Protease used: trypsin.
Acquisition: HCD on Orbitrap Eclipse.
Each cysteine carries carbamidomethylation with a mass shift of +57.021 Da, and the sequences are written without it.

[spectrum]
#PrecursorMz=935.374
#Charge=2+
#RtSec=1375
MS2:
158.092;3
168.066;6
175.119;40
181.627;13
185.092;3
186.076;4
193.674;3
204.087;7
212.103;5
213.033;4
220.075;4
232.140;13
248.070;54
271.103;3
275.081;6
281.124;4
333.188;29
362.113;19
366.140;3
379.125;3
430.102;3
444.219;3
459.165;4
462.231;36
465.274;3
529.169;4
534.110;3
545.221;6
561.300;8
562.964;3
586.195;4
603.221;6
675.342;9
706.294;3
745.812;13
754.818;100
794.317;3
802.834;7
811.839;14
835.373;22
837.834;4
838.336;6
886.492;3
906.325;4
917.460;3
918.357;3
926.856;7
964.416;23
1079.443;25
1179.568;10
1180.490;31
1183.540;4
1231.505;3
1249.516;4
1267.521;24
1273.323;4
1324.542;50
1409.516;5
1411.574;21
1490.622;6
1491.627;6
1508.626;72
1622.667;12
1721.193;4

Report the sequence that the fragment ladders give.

The neutral mass of the precursor (m/z 935.374, 2+) is 1868.733 Da.

Take water plus a proton (19.018) as the start and read the y series from the C-terminus:
y1 175.119: +156.101 = R
y2 232.140: +57.021 = G
y3 333.188: +101.048 = T
y4 462.231: +129.043 = E
y5 561.300: +99.069 = V
y6 675.342: +114.042 = N
y7 835.373: +160.031 = C(+57.02)
y8 964.416: +129.043 = E
y9 1079.443: +115.027 = D
y10 1180.490: +101.047 = T
y11 1267.521: +87.031 = S
y12 1324.542: +57.021 = G
y13 1411.574: +87.032 = S
y14 1508.626: +97.052 = P
y15 1622.667: +114.041 = N
MH+ exceeds the last y ion by 247.07, corresponding to a gap that fits C(+57.02) + S (order open)

In the b series, reading runs from the N-terminus and begins at a proton (1.007):
b2 248.070: +247.063 = a gap that fits C(+57.02) + S (order open)
b3 362.113: +114.043 = N
b4 459.165: +97.052 = P
b6 603.221: +144.056 = a gap that fits G + S (order open)
b? 906.325: +303.104 = residues left unassigned

Combined: <gap 247.063>NPSGSTDECNVETGR. These steps give only the mass of each gap.

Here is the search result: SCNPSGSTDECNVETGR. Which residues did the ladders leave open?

- SC(cam): calculated 247.063, observed 247.063
Total: 1868.727 Da calculated, 1868.733 Da from the precursor.

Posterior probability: 0.99
Labelled peaks: 158.092 is y1-NH3 | 175.119 is y1 | 185.092 is int PS | 212.103 is int NP | 220.075 is a2 | 232.140 is y2 | 248.070 is b2 | 275.081 is int CN | 333.188 is y3 | 362.113 is b3 | 444.219 is y4-H2O | 459.165 is b4 | 462.231 is y4 | 529.169 is b5-NH3 | 545.221 is int PSGSTD | 561.300 is y5 | 586.195 is b6-NH3 | 603.221 is b6 | 675.342 is y6 | 706.294 is y13^2 | 745.812 is y14-H2O^2 | 754.818 is y14^2 | 802.834 is y15-H2O^2 | 811.839 is y15^2 | 835.373 is y7 | 906.325 is b9 | 926.856 is precursor-NH3^2 | 964.416 is y8 | 1079.443 is y9 | 1180.490 is y10 | 1249.516 is y11-H2O | 1267.521 is y11 | 1324.542 is y12 | 1411.574 is y13 | 1490.622 is y14-H2O | 1491.627 is y14-H2O M+1 | 1508.626 is y14 | 1622.667 is y15